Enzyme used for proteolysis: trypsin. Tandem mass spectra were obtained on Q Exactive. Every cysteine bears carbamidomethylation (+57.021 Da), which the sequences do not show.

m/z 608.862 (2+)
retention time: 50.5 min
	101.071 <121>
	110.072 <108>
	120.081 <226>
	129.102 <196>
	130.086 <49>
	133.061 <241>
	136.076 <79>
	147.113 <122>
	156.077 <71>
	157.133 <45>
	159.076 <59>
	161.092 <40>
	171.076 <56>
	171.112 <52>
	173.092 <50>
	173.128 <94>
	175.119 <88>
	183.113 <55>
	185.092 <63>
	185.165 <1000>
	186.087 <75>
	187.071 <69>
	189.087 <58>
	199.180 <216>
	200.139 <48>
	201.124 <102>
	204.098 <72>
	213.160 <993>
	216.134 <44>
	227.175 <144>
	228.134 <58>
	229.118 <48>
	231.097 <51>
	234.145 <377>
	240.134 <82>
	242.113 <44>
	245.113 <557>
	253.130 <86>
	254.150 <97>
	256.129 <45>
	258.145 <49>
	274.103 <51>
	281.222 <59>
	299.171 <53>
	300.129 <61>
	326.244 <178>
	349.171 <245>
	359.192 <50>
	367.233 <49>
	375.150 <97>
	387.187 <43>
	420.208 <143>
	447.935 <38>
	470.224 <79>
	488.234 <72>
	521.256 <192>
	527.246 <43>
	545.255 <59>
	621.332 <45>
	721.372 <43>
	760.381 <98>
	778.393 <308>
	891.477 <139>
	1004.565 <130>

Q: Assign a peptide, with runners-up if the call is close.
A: LVILGTVTAN(deam)SK [confident, 99%]

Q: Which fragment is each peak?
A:
185.165: a2
213.160: b2
234.145: y2
778.393: y8
349.171: y3
199.180: int. IL-CO
129.102: y1-H2O
521.256: y5
326.244: b3
227.175: int. IL
420.208: y4
891.477: y9
1004.565: y10
147.113: y1
201.124: int. TV
760.381: y8-H2O
375.150: int. TAN(deam)S
173.128: int. TV-CO
240.134: int. GTV-H2O
187.071: int. AN(deam)
159.076: int. GT
183.113: int. TV-H2O
171.112: int. LG
274.103: int. AN(deam)S
173.092: int. TA
359.192: int. GTVT
258.145: int. GTV
130.086: y1-NH3
216.134: y2-H2O
721.372: y7
387.187: int. VTAN(deam)

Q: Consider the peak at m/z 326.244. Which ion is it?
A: m/z 326.244 is due to b3, that is, the first 3 residues (LVI), charge 1+.

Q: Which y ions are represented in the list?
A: y1, y2, y3, y4, y5, y7, y8, y9 and y10.